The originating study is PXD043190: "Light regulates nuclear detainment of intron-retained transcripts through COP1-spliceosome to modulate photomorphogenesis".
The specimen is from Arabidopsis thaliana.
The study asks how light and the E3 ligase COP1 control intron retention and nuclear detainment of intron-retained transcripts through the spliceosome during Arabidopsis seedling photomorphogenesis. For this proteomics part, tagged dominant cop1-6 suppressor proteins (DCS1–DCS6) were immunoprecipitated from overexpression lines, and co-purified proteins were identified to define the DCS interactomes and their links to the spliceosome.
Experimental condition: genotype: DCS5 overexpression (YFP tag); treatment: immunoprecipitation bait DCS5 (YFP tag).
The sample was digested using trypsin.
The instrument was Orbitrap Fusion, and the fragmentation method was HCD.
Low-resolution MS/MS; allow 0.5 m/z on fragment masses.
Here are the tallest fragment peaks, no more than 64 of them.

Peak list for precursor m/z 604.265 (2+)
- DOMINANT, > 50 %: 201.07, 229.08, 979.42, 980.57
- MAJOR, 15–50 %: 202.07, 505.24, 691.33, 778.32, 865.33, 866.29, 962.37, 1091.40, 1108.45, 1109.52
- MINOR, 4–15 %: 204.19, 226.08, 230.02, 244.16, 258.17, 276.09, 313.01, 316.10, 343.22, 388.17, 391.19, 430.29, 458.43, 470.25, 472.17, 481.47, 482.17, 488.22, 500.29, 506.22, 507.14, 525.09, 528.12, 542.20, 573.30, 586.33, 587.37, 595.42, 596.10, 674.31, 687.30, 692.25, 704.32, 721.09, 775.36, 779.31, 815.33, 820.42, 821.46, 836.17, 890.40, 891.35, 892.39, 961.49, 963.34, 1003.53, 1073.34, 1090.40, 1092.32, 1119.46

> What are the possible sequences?
VENSSWNDEK - 99%

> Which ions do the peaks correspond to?
201.07 a2 | 229.08 b2 | 258.17 y2-H2O | 276.09 y2 | 343.22 b3 | 391.19 y3 | 430.29 b4 | 488.22 y4-NH3 | 500.29 b5-NH3 | 505.24 y4 | 506.22 y4+i | 595.42 prec-H2O^2 | 674.31 y5-NH3 | 691.33 y5 | 692.25 y5+i | 778.32 y6 | 779.31 y6+i | 865.33 y7 | 866.29 y7+i | 961.49 y8-H2O | 962.37 y8-NH3 | 963.34 y8-NH3+i | 979.42 y8 | 980.57 y8+i | 1090.40 y9-H2O | 1091.40 y9-NH3 | 1092.32 y9-NH3+i | 1108.45 y9 | 1109.52 y9+i